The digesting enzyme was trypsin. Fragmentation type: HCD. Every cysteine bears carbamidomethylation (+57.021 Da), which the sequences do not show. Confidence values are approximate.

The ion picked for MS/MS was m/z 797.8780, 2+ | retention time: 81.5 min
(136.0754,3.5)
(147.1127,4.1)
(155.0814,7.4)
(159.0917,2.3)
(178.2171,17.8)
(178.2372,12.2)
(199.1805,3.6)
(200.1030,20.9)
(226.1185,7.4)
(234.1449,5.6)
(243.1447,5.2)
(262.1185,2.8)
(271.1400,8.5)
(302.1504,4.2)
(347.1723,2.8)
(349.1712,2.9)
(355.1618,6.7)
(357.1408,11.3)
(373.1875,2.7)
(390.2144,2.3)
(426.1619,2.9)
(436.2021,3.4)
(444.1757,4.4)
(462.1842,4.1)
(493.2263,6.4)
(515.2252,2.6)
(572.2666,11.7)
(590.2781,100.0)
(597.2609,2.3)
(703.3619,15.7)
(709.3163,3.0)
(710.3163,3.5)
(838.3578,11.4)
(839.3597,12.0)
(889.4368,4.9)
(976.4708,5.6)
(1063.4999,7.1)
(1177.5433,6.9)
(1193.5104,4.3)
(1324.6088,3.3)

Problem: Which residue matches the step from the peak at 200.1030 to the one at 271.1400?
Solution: The separation is 71.0370, consistent with alanine (A) at residue mass 71.0371.

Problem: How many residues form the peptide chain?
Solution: The peptide has 16 residues.

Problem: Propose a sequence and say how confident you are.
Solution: GAAAFNSSWLPGSDSK (99%)

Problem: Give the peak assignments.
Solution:
- 147.11: y1
- 155.08: internal PG
- 159.09: imm(W)
- 200.10: b3
- 234.14: y2
- 243.14: a4
- 262.12: internal FN
- 271.14: b4
- 349.17: y3
- 357.14: internal PGSD
- 436.20: y4
- 493.23: y5
- 515.23: b6-NH3
- 572.27: y6-H2O
- 590.28: y6
- 703.36: y7
- 889.44: y8
- 976.47: y9
- 1063.50: y10
- 1177.54: y11
- 1324.61: y12